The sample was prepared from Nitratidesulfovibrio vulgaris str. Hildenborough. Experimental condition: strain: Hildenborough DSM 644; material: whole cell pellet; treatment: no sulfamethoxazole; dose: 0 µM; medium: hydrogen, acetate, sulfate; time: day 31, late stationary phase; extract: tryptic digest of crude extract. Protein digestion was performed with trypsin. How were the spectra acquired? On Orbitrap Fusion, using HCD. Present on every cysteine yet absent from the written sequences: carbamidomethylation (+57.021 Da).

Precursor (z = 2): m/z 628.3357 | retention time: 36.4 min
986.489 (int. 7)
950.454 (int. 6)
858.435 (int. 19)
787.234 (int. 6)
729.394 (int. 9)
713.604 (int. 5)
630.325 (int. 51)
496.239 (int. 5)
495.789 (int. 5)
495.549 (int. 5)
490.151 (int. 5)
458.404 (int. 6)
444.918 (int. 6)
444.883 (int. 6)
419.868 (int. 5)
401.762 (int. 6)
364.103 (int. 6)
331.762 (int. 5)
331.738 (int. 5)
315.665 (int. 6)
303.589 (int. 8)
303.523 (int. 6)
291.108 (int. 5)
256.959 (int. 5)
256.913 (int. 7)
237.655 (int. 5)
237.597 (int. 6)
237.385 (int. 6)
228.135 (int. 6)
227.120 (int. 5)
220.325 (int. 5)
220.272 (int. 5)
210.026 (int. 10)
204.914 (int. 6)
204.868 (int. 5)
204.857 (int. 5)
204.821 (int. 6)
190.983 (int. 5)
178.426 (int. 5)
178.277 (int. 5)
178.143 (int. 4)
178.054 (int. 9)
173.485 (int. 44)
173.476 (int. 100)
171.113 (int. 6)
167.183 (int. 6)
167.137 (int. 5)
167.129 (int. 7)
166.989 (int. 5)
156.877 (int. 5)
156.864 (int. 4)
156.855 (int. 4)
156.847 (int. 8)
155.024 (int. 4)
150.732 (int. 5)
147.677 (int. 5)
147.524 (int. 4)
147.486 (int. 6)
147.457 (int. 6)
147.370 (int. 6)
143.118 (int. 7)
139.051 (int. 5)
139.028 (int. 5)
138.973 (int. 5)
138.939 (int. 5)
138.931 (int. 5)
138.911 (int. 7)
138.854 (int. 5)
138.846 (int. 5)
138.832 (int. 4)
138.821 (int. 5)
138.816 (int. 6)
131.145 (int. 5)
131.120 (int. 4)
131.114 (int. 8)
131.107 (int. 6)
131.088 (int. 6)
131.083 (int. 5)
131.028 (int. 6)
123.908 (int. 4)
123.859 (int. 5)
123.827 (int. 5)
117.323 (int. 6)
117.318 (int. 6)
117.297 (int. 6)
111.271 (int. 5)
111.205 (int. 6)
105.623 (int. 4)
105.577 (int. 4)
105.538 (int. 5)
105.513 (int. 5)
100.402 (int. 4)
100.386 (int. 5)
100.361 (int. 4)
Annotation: 630.325 is y5, 315.665 is y5²⁺, 729.394 is y6, 858.435 is y7, 986.489 is y8, 171.113 is b2, 143.118 is a2
Ranking: {"GLVQEVPQTER": "medium, 80%"}